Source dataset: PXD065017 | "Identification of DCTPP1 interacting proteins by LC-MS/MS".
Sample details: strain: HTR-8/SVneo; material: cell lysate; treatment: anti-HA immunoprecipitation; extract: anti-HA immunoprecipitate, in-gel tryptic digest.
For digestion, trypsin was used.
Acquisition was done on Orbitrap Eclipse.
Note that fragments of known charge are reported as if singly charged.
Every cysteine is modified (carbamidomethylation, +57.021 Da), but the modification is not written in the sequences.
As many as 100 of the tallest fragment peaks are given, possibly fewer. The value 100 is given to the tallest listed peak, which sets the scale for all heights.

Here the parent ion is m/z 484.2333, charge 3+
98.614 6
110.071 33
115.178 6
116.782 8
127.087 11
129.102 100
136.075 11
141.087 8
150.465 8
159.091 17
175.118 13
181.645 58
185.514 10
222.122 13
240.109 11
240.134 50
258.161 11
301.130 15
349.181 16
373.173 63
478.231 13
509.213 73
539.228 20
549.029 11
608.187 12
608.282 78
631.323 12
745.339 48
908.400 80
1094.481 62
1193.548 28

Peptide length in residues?
Residues: 11.

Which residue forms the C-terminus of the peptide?
Arginine, written R.

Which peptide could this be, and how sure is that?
{"EKVWYHVCSSR": "99%"}

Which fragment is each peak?
imm(H) = 110.071 | imm(Y) = 136.075 | imm(W) = 159.091 | y1 = 175.118 | b2-H2O = 240.134 | internal YH = 301.130 | y3 = 349.181 | y6++ = 373.173 | precursor-H2O+++ = 478.231 | y4 = 509.213 | y8-NH3++ = 539.228 | y5 = 608.282 | y6 = 745.339 | y7 = 908.400 | y8 = 1094.481 | y9 = 1193.548

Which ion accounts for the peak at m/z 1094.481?
The peak at m/z 1094.481 is the ion y8, which here means the last 8 residues (WYHVCSSR), charge 1+.

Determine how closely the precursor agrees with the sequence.
Error in ppm: -2.9 (calculated m/z 484.2347).